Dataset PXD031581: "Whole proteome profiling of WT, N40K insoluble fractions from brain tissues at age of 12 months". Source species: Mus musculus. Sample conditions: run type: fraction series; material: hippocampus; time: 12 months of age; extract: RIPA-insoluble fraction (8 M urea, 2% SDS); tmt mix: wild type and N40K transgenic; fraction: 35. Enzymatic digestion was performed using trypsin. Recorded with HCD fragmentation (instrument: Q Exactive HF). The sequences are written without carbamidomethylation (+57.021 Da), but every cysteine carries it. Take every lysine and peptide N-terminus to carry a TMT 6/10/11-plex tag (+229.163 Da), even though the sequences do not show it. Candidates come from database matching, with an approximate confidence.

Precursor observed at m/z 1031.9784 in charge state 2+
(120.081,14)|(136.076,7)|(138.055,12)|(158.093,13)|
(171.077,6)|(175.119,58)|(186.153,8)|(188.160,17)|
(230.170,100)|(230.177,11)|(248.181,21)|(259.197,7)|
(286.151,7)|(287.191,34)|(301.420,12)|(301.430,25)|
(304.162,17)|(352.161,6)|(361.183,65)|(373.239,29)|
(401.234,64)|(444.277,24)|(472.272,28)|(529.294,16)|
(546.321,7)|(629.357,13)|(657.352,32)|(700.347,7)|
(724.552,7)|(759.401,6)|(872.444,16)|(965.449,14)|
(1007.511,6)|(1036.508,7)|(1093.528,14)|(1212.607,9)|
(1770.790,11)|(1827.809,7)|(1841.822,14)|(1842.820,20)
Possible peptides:
1. GNAGQTNYGFANSTM[Oxidation]ER (confidence 99%)
Mods: oxidation on M15; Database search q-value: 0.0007; From protein: Fatty acid synthase (Fasn, P19096); Residues: 2020-2036; Measured neutral mass: 2061.942 Da
Fragment assignments:
(120.081,14) (imm F)|(136.076,7) (imm Y)|(138.055,12) (n/a)|(158.093,13) (y1-17)|
(171.077,6) (n/a)|(175.119,58) (y1)|(186.153,8) (n/a)|(188.160,17) (n/a)|
(230.170,100) (intact tag)|(230.177,11) (n/a)|(248.181,21) (n/a)|(259.197,7) (a1)|
(286.151,7) (y2-18)|(287.191,34) (b1)|(301.420,12) (n/a)|(301.430,25) (n/a)|
(304.162,17) (y2)|(352.161,6) (n/a)|(361.183,65) (n/a)|(373.239,29) (a2)|
(401.234,64) (b2)|(444.277,24) (a3)|(472.272,28) (b3)|(529.294,16) (b4)|
(546.321,7) (n/a)|(629.357,13) (a5)|(657.352,32) (b5)|(700.347,7) (n/a)|
(724.552,7) (n/a)|(759.401,6) (n/a)|(872.444,16) (b7)|(965.449,14) (n/a)|
(1007.511,6) (n/a)|(1036.508,7) (n/a)|(1093.528,14) (n/a)|(1212.607,9) (n/a)|
(1770.790,11) (n/a)|(1827.809,7) (n/a)|(1841.822,14) (n/a)|(1842.820,20) (n/a)